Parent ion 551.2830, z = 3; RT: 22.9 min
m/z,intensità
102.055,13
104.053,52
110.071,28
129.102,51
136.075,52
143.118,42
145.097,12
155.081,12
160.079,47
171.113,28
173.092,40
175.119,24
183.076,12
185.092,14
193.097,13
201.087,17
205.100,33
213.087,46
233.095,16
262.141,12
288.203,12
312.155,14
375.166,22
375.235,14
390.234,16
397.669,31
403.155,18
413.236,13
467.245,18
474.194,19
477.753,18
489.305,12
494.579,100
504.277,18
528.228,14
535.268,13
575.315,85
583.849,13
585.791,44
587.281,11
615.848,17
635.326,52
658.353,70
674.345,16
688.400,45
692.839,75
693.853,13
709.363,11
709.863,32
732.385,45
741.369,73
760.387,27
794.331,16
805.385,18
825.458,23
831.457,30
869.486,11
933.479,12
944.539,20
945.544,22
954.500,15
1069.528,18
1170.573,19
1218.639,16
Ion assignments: {"y13^3": 494.579, "y5": 575.315, "y12^2": 692.839, "y13^2": 741.369, "y11^2": 635.326, "y6": 688.400, "y10^2": 585.791, "a2": 143.118, "b2": 171.113, "Imm-H": 110.071, "y1": 175.119, "y7": 825.458, "y10": 1170.573, "y8^2": 477.753, "y4": 504.277, "y9": 1069.528, "y8": 954.500, "PDV internal": 312.155, "y3": 375.235, "PDVTD internal": 528.228, "y7^2": 413.236, "Imm-E": 102.055, "y9^2": 535.268}
What it could be:
- VAPDVTDEHIAELSR [99%]
Modifications: none
Monoisotopic mass: 1650.8213 Da
Explained intensity: 45%
Backbone bonds with an ion: 12 of 14
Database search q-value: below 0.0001
Organism: Akkermansia muciniphila
Neutral mass: 1650.827 Da
Order taken from the database: V1-A2, L13-S14
Another precursor seems to contribute: MTAEDSALVNEVKDK (3+, m/z 550.61): b2 233.095, y2 262.141, y3 390.234, y4 489.305, y6 732.385, y7 831.457, y8 944.539

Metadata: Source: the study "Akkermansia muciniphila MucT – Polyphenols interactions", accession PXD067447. Sample species: Akkermansia muciniphila ATCC BAA-835. Digestion: trypsin. Measured on Orbitrap Exploris 480 (HCD).